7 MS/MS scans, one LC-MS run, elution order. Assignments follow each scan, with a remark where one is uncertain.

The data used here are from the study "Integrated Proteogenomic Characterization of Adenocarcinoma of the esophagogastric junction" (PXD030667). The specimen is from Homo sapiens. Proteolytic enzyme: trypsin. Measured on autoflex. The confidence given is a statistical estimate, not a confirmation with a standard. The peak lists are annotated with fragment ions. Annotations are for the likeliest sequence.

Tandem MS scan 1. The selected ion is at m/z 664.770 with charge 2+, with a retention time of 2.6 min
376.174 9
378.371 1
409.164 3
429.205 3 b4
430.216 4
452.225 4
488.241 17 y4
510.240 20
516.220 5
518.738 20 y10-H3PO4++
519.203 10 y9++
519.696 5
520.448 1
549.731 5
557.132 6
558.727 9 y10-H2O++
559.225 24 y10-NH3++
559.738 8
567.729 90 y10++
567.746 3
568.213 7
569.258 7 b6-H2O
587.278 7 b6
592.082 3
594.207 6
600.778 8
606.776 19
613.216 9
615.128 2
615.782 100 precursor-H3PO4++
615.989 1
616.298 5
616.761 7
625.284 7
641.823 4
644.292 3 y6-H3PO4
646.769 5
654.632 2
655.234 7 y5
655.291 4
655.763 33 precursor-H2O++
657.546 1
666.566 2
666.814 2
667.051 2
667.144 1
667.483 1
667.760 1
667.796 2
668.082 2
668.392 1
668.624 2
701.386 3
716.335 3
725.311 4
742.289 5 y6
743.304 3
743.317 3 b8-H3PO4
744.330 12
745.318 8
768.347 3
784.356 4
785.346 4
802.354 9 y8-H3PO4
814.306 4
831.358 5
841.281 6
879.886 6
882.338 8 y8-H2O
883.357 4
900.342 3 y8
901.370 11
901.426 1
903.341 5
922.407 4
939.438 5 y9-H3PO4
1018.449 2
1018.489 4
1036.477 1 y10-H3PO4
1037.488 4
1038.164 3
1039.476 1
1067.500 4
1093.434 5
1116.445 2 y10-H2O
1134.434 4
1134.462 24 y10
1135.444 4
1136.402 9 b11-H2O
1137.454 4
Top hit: GHPHSASS(ph)PSER
Reliability: likely, 80%
Could also be: GHPHSAS(ph)SPSER, long shot, 10%; GHPHS(ph)ASSPSER, long shot, 5%
The site of the modification is ambiguous.

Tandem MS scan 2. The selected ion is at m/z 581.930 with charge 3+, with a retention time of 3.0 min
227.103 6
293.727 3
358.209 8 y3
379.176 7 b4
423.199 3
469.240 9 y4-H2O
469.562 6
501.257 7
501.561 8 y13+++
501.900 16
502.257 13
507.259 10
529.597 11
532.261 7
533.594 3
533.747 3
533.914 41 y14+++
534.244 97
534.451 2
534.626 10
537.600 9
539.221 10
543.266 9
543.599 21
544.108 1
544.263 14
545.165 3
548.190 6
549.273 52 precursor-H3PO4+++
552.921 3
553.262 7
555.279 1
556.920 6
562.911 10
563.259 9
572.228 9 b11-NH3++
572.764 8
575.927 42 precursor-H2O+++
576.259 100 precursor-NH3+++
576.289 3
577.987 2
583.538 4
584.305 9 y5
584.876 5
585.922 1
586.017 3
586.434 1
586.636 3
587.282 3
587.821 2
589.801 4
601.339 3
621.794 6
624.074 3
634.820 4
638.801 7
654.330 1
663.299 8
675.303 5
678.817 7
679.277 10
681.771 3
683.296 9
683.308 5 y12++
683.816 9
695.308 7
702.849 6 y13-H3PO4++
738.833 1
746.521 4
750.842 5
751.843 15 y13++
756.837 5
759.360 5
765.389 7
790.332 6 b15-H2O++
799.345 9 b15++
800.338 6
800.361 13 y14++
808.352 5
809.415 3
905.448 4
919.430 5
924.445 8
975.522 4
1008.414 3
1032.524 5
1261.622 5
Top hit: GSPHSEGGKRS(ph)PEPNK
Reliability: likely, 70%
Could also be: GSPHS(ph)EGGKRSPEPNK, long shot, 20%
The site of the modification is ambiguous.

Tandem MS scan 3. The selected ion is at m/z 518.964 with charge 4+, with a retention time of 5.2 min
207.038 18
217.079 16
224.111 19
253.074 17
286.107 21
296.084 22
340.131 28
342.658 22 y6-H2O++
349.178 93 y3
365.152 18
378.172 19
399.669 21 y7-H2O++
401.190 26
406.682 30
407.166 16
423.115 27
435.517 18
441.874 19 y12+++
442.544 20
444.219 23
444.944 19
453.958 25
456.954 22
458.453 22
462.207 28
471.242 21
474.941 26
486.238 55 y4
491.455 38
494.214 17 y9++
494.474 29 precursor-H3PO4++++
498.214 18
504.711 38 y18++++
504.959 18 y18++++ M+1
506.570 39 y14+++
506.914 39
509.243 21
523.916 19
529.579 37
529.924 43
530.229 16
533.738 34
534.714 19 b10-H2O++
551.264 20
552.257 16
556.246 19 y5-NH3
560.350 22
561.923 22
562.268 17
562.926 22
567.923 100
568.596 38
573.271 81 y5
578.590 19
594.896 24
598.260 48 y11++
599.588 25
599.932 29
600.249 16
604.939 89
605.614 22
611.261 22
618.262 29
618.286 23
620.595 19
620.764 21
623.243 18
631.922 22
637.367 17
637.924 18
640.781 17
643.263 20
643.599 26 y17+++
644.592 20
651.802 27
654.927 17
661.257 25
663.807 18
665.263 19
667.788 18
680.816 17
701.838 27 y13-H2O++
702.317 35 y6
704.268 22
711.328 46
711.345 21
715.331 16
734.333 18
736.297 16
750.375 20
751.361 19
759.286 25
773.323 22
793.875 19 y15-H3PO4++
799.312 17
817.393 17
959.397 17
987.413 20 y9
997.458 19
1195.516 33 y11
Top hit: GSEDS(ph)PPKHAGNNESHSSR
Reliability: very likely, 95%
Could also be: GS(ph)EDSPPKHAGNNESHSSR, long shot, 5%
The site of the modification is ambiguous.

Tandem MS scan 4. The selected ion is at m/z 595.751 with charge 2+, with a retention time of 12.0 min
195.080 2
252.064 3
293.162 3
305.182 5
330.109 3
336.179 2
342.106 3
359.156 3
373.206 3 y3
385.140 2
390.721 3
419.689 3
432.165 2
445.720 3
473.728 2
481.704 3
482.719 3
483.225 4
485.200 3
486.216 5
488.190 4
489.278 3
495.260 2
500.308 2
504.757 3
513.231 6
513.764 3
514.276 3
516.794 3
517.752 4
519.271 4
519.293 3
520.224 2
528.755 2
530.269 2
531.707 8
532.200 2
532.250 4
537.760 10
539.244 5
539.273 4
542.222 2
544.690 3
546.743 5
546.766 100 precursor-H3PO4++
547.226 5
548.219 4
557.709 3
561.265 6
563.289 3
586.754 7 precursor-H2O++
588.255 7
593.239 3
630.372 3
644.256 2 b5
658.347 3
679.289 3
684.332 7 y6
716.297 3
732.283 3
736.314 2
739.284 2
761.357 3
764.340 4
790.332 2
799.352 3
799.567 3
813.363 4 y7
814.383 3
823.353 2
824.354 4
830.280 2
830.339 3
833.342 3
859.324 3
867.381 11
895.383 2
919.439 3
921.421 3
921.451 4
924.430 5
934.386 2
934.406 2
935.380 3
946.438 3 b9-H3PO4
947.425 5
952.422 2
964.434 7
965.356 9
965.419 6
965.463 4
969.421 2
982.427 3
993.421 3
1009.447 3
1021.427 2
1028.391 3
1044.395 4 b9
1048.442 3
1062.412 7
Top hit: S(ph)PLEHSSPEK
Reliability: very likely, 90%
Could also be: none close

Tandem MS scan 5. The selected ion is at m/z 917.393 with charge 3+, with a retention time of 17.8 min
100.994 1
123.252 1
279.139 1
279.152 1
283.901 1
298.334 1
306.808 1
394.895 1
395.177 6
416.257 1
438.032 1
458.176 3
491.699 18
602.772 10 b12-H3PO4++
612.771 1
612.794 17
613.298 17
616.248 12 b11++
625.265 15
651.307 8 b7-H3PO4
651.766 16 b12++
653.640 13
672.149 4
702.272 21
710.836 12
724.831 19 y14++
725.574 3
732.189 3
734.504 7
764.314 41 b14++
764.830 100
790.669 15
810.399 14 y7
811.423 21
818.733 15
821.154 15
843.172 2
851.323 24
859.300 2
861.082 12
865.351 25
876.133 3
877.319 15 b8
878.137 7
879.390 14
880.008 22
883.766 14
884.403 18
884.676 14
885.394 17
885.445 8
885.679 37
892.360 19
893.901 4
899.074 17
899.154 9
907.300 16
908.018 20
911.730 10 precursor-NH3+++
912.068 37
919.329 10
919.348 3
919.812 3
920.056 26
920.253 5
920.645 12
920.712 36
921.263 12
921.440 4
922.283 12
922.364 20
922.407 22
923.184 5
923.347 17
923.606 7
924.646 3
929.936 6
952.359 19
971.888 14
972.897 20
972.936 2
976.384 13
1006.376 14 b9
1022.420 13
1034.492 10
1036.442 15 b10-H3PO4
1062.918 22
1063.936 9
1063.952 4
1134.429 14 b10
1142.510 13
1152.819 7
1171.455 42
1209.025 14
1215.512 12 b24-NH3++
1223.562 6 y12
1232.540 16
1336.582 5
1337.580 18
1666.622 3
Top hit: S(ph)RGSGHSQEQPAPQPSGGDPSPPQER
Reliability: likely, 80%
Could also be: none close

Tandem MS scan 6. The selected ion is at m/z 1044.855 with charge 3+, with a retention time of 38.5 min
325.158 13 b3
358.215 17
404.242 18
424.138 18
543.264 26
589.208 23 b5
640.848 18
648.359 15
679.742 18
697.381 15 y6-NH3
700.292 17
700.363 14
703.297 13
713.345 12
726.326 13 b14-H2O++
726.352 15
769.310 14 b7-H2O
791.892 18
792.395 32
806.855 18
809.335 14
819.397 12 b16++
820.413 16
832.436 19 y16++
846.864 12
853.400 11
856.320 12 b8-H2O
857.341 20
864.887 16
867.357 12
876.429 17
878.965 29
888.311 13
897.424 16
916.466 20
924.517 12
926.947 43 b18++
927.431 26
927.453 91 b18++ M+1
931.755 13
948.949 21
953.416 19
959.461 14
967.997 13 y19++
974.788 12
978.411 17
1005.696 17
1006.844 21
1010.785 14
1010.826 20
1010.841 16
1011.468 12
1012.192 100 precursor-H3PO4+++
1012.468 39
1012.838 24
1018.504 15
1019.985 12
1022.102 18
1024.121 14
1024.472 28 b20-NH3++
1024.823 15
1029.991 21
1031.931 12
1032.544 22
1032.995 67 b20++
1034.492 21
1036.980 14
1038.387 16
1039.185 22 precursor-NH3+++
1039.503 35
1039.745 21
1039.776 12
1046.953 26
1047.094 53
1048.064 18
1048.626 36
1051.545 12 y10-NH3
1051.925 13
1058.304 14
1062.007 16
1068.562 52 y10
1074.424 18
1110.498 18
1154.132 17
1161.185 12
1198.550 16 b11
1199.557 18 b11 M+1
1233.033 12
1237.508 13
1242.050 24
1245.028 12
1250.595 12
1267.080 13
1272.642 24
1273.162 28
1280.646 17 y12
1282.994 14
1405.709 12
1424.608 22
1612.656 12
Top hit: (pyro)-QGRPS(ph)PTSPVKPSSPASKPDGPAELPLTDR
Reliability: toss-up, 55%
Could also be: (pyro)-QGRPSPTS(ph)PVKPSSPASKPDGPAELPLTDR, long shot, 5%
The site of the modification is ambiguous.

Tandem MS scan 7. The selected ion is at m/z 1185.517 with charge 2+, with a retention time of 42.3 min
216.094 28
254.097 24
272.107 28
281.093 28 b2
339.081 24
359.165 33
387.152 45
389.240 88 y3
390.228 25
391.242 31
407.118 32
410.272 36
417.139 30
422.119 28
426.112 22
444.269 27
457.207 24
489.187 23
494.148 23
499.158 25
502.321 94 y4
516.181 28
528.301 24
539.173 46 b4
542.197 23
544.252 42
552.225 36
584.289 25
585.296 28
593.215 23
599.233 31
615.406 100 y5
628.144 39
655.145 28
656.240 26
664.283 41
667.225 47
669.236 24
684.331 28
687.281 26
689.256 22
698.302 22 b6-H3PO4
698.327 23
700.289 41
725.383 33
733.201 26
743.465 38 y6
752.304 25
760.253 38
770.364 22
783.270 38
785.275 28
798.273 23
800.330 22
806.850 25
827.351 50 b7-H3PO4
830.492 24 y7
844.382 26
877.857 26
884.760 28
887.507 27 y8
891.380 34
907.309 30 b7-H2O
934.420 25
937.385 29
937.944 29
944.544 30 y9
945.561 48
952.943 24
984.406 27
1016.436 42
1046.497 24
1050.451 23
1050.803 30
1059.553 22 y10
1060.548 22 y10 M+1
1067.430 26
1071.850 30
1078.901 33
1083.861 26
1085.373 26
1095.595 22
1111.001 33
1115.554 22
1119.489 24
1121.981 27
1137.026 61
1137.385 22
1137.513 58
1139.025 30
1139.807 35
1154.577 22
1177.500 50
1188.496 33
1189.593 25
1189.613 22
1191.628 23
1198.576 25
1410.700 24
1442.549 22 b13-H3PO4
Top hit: S(ph)IEEEQEQEEDGGSQLILEK
Reliability: near certain, 99%
Could also be: none close